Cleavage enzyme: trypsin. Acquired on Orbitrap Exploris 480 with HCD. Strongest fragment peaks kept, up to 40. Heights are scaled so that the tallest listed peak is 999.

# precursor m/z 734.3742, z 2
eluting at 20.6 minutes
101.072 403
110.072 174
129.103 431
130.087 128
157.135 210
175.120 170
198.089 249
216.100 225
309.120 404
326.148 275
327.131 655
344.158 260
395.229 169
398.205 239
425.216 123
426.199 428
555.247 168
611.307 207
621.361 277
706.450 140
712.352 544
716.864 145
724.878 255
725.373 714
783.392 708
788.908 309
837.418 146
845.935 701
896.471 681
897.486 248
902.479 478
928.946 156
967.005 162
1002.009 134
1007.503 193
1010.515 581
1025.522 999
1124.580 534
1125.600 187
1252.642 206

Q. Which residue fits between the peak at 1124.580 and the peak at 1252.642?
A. The gap equals 128.062 and corresponds to glutamine (Q), which has a residue mass of 128.059.

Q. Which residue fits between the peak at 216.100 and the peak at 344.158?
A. Taking the difference yields 128.058, in agreement with glutamine (Q), residue mass 128.059.

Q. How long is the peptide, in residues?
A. A total of 13 residues.

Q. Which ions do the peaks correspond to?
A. a1 101.072, y1-H2O 129.103, y1-NH3 130.087, b2-H2O 198.089, b2 216.100, b3-H2O 326.148, b3-NH3 327.131, b3 344.158, y3 395.229, b4-H2O 425.216, b4-NH3 426.199, b5-NH3 555.247, y5 611.307, y6 712.352, prec-H2O 2+ 725.373, y7 783.392, y8 896.471, y9-H2O 1007.503, y9 1025.522, y10 1124.580, y11 1252.642

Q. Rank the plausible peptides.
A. QSQVELATTDTFK
Posterior probability: 99%

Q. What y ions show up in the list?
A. y3, y5, y6, y7, y8, y9, y10 and y11.

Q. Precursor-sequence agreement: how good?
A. The mass error is +5.8 ppm, as the calculated m/z is 734.3699.

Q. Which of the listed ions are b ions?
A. b2 and b3.

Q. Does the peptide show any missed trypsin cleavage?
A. Missed cleavages: none.